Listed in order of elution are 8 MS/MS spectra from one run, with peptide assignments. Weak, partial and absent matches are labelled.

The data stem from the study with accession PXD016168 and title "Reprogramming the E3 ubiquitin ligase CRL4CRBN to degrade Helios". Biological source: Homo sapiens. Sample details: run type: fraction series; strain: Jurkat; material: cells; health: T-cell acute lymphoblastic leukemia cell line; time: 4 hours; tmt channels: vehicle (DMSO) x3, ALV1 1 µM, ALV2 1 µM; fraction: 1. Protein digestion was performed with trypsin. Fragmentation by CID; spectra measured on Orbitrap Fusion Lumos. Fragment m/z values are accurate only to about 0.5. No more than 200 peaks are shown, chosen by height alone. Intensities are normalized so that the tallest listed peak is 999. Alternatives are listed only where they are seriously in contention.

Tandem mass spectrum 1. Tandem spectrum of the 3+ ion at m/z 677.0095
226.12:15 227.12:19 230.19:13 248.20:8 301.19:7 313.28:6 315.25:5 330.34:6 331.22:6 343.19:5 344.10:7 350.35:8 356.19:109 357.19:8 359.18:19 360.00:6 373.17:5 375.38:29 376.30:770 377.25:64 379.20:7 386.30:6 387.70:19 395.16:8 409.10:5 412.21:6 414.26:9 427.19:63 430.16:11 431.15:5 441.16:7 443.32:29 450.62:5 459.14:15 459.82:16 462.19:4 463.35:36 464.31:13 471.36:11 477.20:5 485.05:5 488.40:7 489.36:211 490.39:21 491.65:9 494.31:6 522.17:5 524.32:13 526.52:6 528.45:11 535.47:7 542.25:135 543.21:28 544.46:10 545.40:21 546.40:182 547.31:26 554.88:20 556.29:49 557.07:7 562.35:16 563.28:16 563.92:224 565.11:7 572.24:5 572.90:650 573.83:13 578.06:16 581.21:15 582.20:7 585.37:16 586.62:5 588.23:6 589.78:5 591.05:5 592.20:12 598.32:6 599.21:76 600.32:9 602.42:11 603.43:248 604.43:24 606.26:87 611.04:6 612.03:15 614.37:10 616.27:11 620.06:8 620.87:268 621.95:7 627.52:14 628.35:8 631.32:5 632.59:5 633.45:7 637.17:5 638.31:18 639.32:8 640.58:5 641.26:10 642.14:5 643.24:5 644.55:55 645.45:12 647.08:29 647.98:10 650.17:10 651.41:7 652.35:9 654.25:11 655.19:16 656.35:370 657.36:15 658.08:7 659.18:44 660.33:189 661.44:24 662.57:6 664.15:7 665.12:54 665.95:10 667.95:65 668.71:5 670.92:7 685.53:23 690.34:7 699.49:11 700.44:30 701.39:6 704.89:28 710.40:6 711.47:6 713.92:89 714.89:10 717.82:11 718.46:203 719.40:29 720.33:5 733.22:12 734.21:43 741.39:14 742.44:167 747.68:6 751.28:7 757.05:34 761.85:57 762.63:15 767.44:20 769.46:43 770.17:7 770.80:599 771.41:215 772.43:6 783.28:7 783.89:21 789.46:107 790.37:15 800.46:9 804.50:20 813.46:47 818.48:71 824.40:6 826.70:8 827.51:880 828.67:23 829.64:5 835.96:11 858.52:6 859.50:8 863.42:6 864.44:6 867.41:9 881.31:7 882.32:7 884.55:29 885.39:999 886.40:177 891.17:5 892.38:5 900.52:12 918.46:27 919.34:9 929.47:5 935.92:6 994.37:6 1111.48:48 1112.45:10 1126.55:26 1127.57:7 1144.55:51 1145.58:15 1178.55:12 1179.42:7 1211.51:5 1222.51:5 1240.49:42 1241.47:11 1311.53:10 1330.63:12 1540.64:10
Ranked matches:
- [TMT6plex]-EAS[Formyl]DPQPEEADGGLK[TMT6plex], probable, 85%
Precursor neutral mass: 2028.007 Da
Ion assignments: 376.30 y1+, 377.25 y1+ M+1, 489.36 y2+, 490.39 y2+ M+1, 545.40 b3+, 546.40 y3+, 556.29 b8++, 563.92 y9-H2O++, 572.90 y9++, 603.43 y4+, 604.43 y4+ M+1, 620.87 b9++, 656.35 b10++, 660.33 b4+, 661.44 b4+ M+1, 685.53 y11++, 700.44 y5-H2O+, 701.39 y5-H2O+ M+1, 704.89 b11-H2O++, 713.92 b11++, 718.46 y5+, 719.40 y5+ M+1, 742.44 b12++, 761.85 b13-H2O++, 770.80 b13++, 789.46 y6+, 790.37 y6+ M+1, 818.48 b14-H2O++, 827.51 b14++, 885.39 b6+, 886.40 b6+ M+1, 918.46 y7+, 919.34 y7+ M+1, 1111.48 b8+, 1112.45 b8+ M+1, 1144.55 y9+, 1145.58 y9+ M+1, 1240.49 b9+, 1241.47 b9+ M+1

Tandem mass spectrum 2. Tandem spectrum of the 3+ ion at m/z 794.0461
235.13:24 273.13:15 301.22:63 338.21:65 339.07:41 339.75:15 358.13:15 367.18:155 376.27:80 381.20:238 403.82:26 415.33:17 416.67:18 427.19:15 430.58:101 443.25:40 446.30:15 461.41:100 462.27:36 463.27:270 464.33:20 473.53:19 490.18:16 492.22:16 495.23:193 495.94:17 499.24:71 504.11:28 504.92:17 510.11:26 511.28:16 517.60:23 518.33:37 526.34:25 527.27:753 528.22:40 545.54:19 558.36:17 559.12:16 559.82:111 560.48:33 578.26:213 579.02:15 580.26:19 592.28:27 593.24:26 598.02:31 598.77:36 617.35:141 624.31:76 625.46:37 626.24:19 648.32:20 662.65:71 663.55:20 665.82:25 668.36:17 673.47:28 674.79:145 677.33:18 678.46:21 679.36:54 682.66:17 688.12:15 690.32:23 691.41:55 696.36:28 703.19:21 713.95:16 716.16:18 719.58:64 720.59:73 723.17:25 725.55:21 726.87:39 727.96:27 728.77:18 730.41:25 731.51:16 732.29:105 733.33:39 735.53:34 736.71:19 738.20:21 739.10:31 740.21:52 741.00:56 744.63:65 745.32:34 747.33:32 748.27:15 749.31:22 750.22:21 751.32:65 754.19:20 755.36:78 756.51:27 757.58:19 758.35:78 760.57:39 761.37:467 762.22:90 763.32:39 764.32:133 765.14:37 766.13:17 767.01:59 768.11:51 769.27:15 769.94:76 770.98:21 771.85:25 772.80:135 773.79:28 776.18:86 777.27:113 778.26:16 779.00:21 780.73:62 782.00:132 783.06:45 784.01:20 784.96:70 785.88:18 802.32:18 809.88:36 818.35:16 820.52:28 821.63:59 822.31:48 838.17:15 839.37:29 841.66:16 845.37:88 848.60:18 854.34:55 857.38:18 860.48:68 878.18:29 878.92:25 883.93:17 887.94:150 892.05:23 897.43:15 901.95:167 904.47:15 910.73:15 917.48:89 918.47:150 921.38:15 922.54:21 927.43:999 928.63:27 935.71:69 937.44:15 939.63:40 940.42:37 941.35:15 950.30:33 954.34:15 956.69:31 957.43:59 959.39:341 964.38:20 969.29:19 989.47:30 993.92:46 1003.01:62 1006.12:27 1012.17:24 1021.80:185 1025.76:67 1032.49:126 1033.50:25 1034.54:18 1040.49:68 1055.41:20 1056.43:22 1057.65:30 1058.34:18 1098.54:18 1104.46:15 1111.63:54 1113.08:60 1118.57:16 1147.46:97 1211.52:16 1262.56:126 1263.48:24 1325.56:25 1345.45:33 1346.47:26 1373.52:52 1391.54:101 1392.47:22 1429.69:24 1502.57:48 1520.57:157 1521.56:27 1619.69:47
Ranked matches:
- [TMT6plex]-APEPHVEEDDDD[Dehydrated]ELDSK[TMT6plex], favoured, 70%
- [TMT6plex]-APEPHVEEDDD[Dehydrated]DELDSK[TMT6plex], outside chance, 15%
- [TMT6plex]-APEPHVEEDDDDE[Dehydrated]LDSK[TMT6plex], outside chance, 5%
Precursor neutral mass: 2379.116 Da
Ion assignments for the first candidate: 301.22 b1+, 376.27 y1+, 381.20 b5++ or b2-NH3+, 430.58 b6++, 463.27 y2+, 464.33 y2+ M+1, 495.23 b7++, 499.24 a3+, 527.27 b3+, 528.22 b3+ M+1, 559.82 b8++, 578.26 y3+, 617.35 b9++, 624.31 b4+, 625.46 b4+ M+1, 674.79 b10++, 691.41 y4+, 696.36 y10++, 732.29 b11++, 761.37 b5+, 762.22 b5+ M+1, 845.37 b13++, 860.48 b6+, 878.92 y13++, 901.95 b14++, 917.48 y6+, 918.47 y14-H2O++, 927.43 y14++, 959.39 b15++, 989.47 b7+, 1032.49 y7+, 1033.50 y7+ M+1, 1040.49 y16++, 1147.46 y8+, 1262.56 y9+, 1263.48 y9+ M+1, 1391.54 y10+, 1392.47 y10+ M+1, 1520.57 y11+, 1521.56 y11+ M+1, 1619.69 y12+

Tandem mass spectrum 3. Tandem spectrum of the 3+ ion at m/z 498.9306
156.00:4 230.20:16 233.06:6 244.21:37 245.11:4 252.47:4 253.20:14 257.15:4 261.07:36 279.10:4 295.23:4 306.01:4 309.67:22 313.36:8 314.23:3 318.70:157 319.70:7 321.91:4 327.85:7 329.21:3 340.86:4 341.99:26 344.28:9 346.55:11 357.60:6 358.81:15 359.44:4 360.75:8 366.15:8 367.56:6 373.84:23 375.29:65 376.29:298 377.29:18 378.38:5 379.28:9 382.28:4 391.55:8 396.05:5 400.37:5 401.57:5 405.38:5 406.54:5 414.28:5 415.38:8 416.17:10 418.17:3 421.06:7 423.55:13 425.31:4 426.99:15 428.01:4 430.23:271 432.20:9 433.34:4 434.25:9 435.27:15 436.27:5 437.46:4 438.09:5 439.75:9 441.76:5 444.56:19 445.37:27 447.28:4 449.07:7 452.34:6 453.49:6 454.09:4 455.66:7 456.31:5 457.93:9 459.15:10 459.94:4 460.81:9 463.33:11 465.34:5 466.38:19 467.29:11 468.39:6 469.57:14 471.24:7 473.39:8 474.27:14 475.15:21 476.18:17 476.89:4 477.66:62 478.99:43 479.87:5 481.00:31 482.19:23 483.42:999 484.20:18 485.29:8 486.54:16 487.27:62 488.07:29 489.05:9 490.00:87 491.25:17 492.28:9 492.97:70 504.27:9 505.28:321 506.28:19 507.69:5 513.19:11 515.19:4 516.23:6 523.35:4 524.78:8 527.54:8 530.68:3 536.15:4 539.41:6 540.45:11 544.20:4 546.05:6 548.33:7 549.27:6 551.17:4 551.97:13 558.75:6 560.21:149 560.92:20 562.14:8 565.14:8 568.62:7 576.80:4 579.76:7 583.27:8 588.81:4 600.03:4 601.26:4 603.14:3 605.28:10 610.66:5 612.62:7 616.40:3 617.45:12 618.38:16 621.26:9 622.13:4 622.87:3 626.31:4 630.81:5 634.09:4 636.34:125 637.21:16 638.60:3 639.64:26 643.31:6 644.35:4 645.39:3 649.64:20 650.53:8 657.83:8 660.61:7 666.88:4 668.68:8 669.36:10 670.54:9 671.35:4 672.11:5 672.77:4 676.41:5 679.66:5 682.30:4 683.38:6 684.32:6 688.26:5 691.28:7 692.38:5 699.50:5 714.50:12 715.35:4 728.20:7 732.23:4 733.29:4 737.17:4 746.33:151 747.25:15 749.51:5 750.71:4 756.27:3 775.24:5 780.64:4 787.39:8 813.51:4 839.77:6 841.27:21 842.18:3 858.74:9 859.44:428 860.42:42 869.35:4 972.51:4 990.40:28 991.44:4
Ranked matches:
- [TMT6plex]-EEEELMEK[TMT6plex], secure, 99%
Precursor neutral mass: 1493.770 Da
Ion assignments: 318.70 y3++, 373.84 b4++, 375.29 y4++, 376.29 y1+, 377.29 y1+ M+1, 430.23 b5++, 492.97 prec-H2O+++, 505.28 y2+, 506.28 y2+ M+1, 560.21 b7++, 636.34 y3+, 637.21 y3+ M+1, 746.33 b4+, 747.25 b4+ M+1, 859.44 b5+, 990.40 b6+, 991.44 b6+ M+1

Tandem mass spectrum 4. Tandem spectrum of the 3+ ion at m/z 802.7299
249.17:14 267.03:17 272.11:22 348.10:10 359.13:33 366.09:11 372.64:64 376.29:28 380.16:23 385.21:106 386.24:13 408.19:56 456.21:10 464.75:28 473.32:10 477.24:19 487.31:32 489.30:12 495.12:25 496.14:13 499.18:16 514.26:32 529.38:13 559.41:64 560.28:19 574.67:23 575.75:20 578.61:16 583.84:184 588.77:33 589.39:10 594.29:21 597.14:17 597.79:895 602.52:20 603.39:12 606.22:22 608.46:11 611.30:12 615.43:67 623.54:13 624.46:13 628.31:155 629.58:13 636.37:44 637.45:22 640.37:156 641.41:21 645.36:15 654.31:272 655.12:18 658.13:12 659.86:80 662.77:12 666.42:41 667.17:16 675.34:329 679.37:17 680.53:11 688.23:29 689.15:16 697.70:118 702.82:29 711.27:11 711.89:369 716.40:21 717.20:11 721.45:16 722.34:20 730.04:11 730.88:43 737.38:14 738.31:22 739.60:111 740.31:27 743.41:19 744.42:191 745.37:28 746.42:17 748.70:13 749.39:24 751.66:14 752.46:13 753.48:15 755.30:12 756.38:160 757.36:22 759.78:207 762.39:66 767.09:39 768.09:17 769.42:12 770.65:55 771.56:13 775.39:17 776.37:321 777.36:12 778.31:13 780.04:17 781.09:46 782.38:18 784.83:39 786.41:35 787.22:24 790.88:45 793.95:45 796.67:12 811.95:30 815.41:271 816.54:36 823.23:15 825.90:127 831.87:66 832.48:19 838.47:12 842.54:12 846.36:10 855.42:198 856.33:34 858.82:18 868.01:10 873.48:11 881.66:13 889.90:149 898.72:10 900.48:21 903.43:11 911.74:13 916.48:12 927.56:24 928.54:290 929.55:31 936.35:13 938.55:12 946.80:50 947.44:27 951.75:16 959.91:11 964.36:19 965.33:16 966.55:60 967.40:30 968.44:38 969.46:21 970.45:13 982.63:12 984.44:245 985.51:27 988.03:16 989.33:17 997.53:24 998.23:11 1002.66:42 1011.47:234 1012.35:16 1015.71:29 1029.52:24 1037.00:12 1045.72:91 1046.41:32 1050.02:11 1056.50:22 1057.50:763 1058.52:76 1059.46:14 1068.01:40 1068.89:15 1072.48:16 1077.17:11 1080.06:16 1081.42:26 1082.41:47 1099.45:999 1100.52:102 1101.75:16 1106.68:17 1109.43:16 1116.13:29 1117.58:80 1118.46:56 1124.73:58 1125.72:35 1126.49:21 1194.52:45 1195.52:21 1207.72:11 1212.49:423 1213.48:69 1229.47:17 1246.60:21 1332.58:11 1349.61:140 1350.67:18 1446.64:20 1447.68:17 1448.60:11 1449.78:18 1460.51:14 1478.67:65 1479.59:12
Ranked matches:
- [TMT6plex]-EQQEAIEHIDEVQNEID[Dehydrated]R, probable, 85%
Precursor neutral mass: 2405.168 Da
Ion assignments: 272.11 y2+, 359.13 b1+, 385.21 y3+, 386.24 y3+ M+1, 487.31 b2+, 514.26 y4+, 615.43 b3+, 628.31 y5+, 654.31 b9++, 675.34 y11++, 711.89 b10++, 738.31 y6-H2O+, 739.60 y12++, 744.42 b4+, 745.37 b4+ M+1, 756.38 y6+, 757.36 y6+ M+1, 776.37 b11++, 815.41 b5+, 816.54 b5+ M+1, 825.90 b12++, 831.87 y14++, 855.42 y7+, 856.33 y7+ M+1, 889.90 b13++, 928.54 b6+, 929.55 b6+ M+1, 984.44 y8+, 985.51 y8+ M+1, 1011.47 b15++, 1057.50 b7+, 1058.52 b7+ M+1, 1068.01 b16++, 1099.45 y9+, 1100.52 y9+ M+1, 1212.49 y10+, 1213.48 y10+ M+1, 1349.61 y11+, 1350.67 y11+ M+1, 1478.67 y12+, 1479.59 y12+ M+1

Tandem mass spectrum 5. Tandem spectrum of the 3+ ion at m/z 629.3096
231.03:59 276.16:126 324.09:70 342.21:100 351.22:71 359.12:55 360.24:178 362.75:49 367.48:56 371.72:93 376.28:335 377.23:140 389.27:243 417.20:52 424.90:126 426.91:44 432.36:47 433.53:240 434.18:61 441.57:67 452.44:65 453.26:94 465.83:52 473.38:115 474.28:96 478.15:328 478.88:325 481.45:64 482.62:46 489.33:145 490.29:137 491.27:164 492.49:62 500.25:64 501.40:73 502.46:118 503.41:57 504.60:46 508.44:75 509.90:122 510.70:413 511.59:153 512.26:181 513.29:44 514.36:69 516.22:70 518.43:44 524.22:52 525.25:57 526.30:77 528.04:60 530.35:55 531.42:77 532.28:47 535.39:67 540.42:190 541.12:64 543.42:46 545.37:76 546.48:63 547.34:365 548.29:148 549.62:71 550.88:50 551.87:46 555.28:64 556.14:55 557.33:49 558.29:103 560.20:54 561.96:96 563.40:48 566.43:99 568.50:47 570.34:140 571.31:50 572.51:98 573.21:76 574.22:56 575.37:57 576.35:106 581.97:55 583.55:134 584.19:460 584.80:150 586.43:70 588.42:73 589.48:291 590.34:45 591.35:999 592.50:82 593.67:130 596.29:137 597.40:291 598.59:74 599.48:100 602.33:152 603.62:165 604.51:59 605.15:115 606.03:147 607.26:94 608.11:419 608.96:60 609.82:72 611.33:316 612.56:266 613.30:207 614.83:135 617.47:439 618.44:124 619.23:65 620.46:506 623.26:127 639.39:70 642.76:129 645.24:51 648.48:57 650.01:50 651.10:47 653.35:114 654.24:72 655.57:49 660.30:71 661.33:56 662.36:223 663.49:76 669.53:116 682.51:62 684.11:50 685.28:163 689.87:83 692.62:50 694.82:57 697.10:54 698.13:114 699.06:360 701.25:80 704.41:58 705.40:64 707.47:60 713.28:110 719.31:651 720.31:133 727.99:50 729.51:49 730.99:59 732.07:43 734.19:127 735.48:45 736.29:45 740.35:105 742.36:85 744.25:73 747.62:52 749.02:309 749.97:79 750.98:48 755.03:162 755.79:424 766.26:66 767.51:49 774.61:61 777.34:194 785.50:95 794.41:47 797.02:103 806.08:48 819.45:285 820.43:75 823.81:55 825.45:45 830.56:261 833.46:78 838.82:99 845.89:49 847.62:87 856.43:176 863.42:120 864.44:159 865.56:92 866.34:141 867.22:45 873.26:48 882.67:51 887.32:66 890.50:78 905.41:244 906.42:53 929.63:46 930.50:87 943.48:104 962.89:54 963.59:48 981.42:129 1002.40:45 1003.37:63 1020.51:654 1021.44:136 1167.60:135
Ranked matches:
- [TMT6plex]-FGIDDQDFQN[Deamidated]SLTR, favoured, 80%
- [TMT6plex]-FGIDDQDFQ[Deamidated]NSLTR, outside chance, 5%
Precursor neutral mass: 1884.907 Da
Ion assignments for the first candidate: 276.16 y2+, 389.27 y3+, 491.27 y8++, 510.70 b7++, 547.34 b3+, 548.29 b3+ M+1, 584.19 b8++, 591.35 y5+, 592.50 y5+ M+1, 662.36 b4+, 663.49 b4+ M+1, 719.31 y6+, 720.31 y6+ M+1, 755.79 y13++, 777.34 b5+, 856.43 b13++, 866.34 y7+, 867.22 y7+ M+1, 905.41 b6+, 906.42 b6+ M+1, 981.42 y8+, 1020.51 b7+, 1021.44 b7+ M+1, 1167.60 b8+

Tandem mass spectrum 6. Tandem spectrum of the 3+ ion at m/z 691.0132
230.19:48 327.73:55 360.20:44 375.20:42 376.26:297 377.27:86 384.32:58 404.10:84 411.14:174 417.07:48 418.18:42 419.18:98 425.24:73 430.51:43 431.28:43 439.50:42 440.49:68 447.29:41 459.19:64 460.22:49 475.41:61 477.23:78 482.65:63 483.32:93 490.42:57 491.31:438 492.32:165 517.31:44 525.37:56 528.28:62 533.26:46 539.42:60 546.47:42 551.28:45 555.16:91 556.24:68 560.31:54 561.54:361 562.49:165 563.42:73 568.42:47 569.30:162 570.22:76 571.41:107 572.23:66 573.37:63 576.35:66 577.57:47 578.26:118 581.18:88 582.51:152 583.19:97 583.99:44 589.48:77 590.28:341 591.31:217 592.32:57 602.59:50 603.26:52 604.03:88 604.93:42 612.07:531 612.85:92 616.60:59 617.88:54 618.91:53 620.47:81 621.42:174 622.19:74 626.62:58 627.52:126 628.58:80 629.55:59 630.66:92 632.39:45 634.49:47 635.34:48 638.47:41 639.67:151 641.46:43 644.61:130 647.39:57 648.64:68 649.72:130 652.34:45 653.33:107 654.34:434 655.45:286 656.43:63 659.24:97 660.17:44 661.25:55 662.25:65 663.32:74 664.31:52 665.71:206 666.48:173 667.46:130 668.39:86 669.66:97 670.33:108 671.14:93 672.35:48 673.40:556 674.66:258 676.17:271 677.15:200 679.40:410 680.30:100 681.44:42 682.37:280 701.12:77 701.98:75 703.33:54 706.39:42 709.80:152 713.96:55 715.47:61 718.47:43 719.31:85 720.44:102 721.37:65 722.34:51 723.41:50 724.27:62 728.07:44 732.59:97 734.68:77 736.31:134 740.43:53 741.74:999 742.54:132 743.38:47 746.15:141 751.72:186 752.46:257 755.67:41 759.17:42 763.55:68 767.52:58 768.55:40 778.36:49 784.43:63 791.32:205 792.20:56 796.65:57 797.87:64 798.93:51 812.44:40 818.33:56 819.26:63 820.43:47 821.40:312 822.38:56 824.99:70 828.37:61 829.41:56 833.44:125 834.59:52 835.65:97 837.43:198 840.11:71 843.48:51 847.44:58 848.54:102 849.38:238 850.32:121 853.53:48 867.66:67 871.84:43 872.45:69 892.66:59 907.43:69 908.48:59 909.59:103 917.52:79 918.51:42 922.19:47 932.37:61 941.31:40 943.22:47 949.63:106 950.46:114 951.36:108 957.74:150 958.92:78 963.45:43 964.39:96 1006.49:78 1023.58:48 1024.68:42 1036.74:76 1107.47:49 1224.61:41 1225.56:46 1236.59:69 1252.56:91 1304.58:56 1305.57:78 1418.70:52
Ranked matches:
- EEFAIMQTPAGELYDK[TMT6plex], secure, 99%
Precursor neutral mass: 2070.018 Da
Ion assignments: 376.26 y1+, 377.27 y1+ M+1, 459.19 b4-H2O+, 477.23 b4+, 491.31 y2+, 492.32 y2+ M+1, 561.54 y8++, 590.28 b5+, 612.07 y9++, 654.34 y3+, 676.17 y10++, 703.33 b6-H2O+, 709.80 b13++, 741.74 y11++, 767.52 y4+, 791.32 b14++, 821.40 a7+, 833.44 y13++, 848.54 b15++, 849.38 b7+, 850.32 b7+ M+1, 950.46 b8+, 1304.58 b12+

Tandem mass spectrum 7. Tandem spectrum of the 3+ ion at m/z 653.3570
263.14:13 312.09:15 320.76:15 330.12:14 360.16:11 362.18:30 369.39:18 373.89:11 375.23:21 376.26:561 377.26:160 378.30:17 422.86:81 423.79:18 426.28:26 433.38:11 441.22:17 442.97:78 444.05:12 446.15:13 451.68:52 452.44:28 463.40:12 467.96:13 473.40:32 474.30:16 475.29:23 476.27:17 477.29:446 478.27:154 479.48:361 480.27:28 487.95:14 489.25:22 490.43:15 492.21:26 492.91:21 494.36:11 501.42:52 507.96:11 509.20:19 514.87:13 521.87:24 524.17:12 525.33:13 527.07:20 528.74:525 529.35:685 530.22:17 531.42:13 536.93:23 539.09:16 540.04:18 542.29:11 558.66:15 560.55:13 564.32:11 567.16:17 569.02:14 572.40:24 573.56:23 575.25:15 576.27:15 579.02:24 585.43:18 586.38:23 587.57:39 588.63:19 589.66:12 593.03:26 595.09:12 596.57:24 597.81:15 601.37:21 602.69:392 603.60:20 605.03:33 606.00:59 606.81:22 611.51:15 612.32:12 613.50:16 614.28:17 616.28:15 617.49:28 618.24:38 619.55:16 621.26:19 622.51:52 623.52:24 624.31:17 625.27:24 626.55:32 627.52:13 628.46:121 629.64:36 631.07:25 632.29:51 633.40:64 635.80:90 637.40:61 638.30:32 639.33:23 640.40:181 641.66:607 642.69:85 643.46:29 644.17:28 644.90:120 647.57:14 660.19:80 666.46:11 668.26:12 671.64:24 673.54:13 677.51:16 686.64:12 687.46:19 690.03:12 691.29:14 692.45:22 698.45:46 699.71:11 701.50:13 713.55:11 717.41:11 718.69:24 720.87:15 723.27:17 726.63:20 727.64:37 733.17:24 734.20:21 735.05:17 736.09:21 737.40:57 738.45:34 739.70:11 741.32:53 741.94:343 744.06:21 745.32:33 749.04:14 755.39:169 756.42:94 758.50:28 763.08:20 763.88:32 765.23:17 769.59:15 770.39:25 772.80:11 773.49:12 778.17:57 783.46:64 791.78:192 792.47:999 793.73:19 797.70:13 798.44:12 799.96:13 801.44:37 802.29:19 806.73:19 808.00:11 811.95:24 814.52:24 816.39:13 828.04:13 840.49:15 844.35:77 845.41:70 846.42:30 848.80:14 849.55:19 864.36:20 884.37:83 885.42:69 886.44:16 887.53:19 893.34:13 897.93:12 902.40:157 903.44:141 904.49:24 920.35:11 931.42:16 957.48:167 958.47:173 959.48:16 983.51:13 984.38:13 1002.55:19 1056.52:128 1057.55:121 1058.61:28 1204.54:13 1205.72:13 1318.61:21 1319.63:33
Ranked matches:
- [TMT6plex]-TPS[Formyl]SDVLVFDYTK[TMT6plex], uncertain, 40%
- [TMT6plex]-TPSS[Formyl]DVLVFDYTK[TMT6plex], uncertain, 40%
- [TMT6plex]-T[Formyl]PSSDVLVFDYTK[TMT6plex], outside chance, 5%
Precursor neutral mass: 1957.049 Da
Ion assignments for the first candidate: 376.26 y1+, 377.26 y1+ M+1, 422.86 b6++, 477.29 y2+, 478.27 y2+ M+1, 479.48 b7++, 528.74 b8++, 602.69 b9++, 640.40 y3+, 737.40 y4-H2O+, 745.32 b5+, 755.39 y4+, 756.42 y4+ M+1, 791.78 b12++, 814.52 y12++, 844.35 b6+, 884.37 y5-H2O+, 902.40 y5+, 957.48 b7+, 1056.52 b8+, 1318.61 b10+

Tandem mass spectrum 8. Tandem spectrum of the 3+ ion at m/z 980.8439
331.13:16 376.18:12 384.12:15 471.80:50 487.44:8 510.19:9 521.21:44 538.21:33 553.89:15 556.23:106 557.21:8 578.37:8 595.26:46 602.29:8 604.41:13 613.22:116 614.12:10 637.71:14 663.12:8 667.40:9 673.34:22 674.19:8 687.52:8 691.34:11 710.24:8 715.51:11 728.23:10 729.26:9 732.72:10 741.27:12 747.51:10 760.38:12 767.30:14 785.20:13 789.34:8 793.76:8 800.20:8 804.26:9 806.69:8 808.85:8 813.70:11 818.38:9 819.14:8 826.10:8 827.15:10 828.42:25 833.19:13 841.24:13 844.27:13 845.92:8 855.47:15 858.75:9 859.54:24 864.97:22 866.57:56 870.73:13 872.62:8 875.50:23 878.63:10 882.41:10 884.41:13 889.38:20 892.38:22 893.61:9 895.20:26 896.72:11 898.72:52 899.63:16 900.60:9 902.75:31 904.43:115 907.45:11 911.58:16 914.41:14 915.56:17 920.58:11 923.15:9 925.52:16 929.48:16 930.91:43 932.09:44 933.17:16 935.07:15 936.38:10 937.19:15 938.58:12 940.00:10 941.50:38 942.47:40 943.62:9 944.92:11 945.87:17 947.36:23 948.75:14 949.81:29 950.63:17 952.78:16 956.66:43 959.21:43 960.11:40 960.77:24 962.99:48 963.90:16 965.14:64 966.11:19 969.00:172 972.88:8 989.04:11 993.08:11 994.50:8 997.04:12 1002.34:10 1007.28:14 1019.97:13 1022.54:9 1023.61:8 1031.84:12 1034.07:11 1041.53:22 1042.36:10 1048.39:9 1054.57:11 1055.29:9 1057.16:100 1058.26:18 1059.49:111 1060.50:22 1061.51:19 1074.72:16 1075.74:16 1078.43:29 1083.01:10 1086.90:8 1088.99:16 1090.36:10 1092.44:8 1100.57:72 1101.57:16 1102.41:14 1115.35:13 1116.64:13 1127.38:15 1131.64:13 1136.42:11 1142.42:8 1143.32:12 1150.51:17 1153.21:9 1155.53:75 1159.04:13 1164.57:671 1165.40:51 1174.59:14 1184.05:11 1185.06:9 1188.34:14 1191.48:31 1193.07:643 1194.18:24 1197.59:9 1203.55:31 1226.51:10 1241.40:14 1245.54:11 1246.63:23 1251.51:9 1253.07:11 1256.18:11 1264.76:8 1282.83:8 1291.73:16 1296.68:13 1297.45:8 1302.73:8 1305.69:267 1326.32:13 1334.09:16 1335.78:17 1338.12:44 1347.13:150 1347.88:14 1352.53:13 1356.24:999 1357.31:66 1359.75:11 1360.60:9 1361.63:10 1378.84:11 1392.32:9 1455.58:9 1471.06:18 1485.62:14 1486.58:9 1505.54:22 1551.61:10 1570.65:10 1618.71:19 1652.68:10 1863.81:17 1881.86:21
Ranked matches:
- [TMT6plex]-VSGEASVTVPTIDTYLLHSQGPQTPN, secure, 99%
Precursor neutral mass: 2939.510 Da
Ion assignments: 538.21 y5-H2O+, 556.23 y5+, 557.21 y5+ M+1, 595.26 y6-H2O+, 613.22 y6+, 614.12 y6+ M+1, 673.34 b5+, 674.19 b5+ M+1, 828.42 y8+, 859.54 b7+, 866.57 b15-H2O++, 875.50 b15++, 932.09 b16++, 941.50 y17++, 942.47 b8-H2O+, 943.62 b8-H2O+ M+1, 947.36 y9-H2O+, 1057.16 b18++, 1059.49 b9+, 1078.43 y10+, 1100.57 b19++, 1155.53 b20-H2O++, 1164.57 b20++, 1191.48 y11+, 1193.07 b21++, 1305.69 b23++, 1347.13 b24-H2O++, 1356.24 b24++, 1881.86 y17+